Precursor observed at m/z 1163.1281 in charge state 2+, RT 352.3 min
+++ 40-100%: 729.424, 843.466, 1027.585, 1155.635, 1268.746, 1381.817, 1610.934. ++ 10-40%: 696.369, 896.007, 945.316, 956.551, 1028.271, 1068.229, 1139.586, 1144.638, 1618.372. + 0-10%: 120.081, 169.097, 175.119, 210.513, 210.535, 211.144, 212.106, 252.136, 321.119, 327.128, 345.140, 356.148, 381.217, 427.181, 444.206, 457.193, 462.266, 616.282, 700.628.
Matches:
- QSEVEAATQLLQALNPVASLSR - high
Calculated mass: 2324.2336 Da | Bonds covered: 12 of 21 | Protein match: CobW/P47K family domain-containing protein (BN1205_021350, B6KDS7) | Species: Toxoplasma gondii | Measured neutral mass: 2324.242 Da
Labelled peaks: 175.119 -> y1 | 462.266 -> y4 | 729.424 -> y7 | 843.466 -> y8 | 956.551 -> y9 | 1027.585 -> y10 | 1155.635 -> y11 | 1268.746 -> y12 | 1381.817 -> y13 | 1610.934 -> y15 | 345.140 -> b3 | 444.206 -> b4 | 327.128 -> b3-H2O | 427.181 -> b4-NH3

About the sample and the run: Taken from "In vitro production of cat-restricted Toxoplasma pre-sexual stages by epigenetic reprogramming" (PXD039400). The study's record names Homo sapiens and Toxoplasma gondii RH. Conditions of this sample: strain: RH AP2XII-1 mAID / AP2XI-2 mAID; material: infected human foreskin fibroblast cells; genotype: AP2XII-1 and AP2XI-2 conditional double knockdown (auxin-inducible degron); treatment: indole-3-acetic acid (AP2 depletion); time: 48 h; medium: DMEM with 10% fetal bovine serum. Cleaved with trypsin. Instrument | Q Exactive HF.